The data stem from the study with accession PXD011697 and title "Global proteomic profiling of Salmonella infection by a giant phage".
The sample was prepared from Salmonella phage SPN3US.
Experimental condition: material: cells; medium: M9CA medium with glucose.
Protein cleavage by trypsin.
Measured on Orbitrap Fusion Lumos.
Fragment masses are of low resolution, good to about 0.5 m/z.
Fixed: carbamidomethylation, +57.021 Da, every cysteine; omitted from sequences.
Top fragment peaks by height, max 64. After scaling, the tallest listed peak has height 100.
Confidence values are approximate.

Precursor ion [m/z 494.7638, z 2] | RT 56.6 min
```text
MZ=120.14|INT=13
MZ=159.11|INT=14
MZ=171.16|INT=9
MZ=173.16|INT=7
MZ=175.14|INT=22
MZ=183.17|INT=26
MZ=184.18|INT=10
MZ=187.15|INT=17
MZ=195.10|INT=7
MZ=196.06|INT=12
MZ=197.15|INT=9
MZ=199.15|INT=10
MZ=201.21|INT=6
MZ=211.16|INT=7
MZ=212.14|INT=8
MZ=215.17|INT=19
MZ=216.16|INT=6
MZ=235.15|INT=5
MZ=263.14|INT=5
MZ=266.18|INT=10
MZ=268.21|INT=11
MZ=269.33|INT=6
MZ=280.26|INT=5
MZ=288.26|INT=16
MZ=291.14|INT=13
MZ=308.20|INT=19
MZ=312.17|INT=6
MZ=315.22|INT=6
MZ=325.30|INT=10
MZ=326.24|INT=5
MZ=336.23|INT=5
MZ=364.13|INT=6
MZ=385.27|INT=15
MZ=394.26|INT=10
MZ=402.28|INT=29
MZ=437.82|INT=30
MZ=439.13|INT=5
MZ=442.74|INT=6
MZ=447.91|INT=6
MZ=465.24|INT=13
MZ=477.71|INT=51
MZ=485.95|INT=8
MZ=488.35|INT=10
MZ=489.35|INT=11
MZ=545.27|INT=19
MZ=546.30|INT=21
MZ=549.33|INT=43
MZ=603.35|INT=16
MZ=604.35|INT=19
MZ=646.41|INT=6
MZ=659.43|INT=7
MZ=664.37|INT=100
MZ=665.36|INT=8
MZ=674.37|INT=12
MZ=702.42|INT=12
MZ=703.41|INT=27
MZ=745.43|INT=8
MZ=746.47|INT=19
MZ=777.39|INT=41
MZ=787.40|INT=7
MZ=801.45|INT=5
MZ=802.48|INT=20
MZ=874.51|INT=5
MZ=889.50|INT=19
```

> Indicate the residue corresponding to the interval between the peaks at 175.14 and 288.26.
Observed 113.12, residue mass 113.08, matched to leucine or isoleucine (L/I).

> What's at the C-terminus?
Arginine (R)

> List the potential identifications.
NPIDFNLR
Chance of being right: 99%

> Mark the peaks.
ion	m/z
y5	664.37
y4	549.33
y6	777.39
y7^2	437.82
y3	402.28
y1	175.14
b3-17	308.20
y2	288.26
y3-17	385.27
imm. F	120.14
b3	325.30
y5 M+1	665.36
parent-18^2	485.95
b2	212.14
b2-17	195.10
y5-18	646.41
y7	874.51